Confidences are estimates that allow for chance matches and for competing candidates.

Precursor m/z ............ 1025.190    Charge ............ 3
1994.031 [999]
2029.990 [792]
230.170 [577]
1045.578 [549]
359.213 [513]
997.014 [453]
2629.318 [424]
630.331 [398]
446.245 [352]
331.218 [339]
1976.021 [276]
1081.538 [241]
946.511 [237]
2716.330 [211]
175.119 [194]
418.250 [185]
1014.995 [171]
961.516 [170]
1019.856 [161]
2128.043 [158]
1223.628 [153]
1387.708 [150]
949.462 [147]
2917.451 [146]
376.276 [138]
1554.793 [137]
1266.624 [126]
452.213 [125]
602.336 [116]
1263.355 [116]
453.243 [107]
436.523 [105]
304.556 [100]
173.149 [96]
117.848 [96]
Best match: [+229.1629]-ESPSPPAADQGPRPAPEDVPFTQGLQR
Confidence in the match: high
Modifications: a TMT 6/10/11-plex tag on the N-terminus | Elemental formula: C131[13C]4H210N37[15N]O44 | Matched intensity: 53% | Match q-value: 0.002 | Protein: Friend virus susceptibility 1 (LOC484356, A0A8C0YV90) | Residues: 222-248 | Organism: Canis lupus | Measured neutral mass: 3072.548 Da | Order not shown by the fragments: P3-S4, P5-D9, Q10-G11, P12-R13, P14-D18, P20-Q26
Ion assignments:
1994.031 [999] "unassigned"
2029.990 [792] "unassigned"
230.170 [577] "cleaved tag"
1045.578 [549] "y9"
359.213 [513] "b1"
997.014 [453] "y18(2+)"
2629.318 [424] "unassigned"
630.331 [398] "b4"
446.245 [352] "b2"
331.218 [339] "a1"
1976.021 [276] "unassigned"
1081.538 [241] "b9"
946.511 [237] "y8"
2716.330 [211] "unassigned"
175.119 [194] "y1"
418.250 [185] "a2"
1014.995 [171] "b18(2+)"
961.516 [170] "unassigned"
1019.856 [161] "unassigned"
2128.043 [158] "b19"
1223.628 [153] "unassigned"
1387.708 [150] "unassigned"
949.462 [147] "unassigned"
2917.451 [146] "unassigned"
376.276 [138] "unassigned"
1554.793 [137] "y14"
1266.624 [126] "b11"
452.213 [125] "internal-PPAAD"
602.336 [116] "a4"
1263.355 [116] "unassigned"
453.243 [107] "unassigned"
436.523 [105] "unassigned"
304.556 [100] "unassigned"
173.149 [96] "unassigned"
117.848 [96] "unassigned"

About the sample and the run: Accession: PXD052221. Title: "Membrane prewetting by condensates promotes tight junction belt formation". The material is from Canis lupus familiaris. The sample: strain: MDCK-II. The sample was digested using trypsin. Spectrometer: Orbitrap Fusion Lumos.